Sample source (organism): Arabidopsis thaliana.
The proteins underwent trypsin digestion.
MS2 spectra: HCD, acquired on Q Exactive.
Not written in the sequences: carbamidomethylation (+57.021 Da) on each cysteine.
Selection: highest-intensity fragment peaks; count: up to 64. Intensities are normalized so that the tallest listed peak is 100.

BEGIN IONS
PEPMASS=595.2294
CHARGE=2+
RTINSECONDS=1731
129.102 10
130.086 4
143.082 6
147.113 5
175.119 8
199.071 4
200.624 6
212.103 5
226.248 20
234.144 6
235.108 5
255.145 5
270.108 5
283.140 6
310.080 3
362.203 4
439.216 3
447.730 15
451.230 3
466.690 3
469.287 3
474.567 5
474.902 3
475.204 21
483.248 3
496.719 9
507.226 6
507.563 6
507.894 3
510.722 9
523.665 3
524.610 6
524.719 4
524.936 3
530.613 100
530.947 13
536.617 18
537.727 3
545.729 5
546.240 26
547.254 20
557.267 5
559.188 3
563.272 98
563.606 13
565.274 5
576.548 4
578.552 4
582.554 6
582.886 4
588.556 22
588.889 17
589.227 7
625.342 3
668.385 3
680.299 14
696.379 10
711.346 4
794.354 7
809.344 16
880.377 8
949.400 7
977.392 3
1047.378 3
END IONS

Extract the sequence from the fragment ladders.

The precursor at m/z 595.2294 with charge 2+ has a neutral mass of 1188.444 Da.

From a start of water plus a proton (19.018), the y ions read from the C-terminal end:
y1 175.119: +156.101 = R
y3 451.230: +276.111 = a gap consistent with E + F
y4 565.274: +114.044 = N
y5 680.299: +115.025 = D
y6 809.344: +129.045 = E
y7 880.377: +71.033 = A
y8 1047.378: +167.001 = S(+79.97)
End of the y ladder to MH+: 142.07 = possibly A + A

In the b series, reading runs from the N-terminus and begins at a proton (1.007):
b2 143.082: +142.075 = possibly A + A
b3 310.080: +166.998 = S(+79.97)

Combined: {142.075}S[+79.9663]AEDN{276.111}R. These steps give only the mass of each gap.

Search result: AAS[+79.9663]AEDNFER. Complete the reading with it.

AA accounts for the 142.075 gap (calc. 142.074).
FE accounts for the 276.111 gap (calc. 276.111).
Peptide mass: 1188.445 Da (calculated).

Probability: 99%
What each peak is: 143.08 (b2) | 175.12 (y1) | 212.10 (b3-H3PO4) | 283.14 (b4-H3PO4) | 310.08 (b3) | 451.23 (y3) | 475.20 (y8-H3PO4++) | 510.72 (y9-H3PO4++) | 546.24 (precursor-H3PO4++) | 565.27 (y4) | 680.30 (y5) | 809.34 (y6) | 880.38 (y7) | 949.40 (y8-H3PO4) | 1047.38 (y8)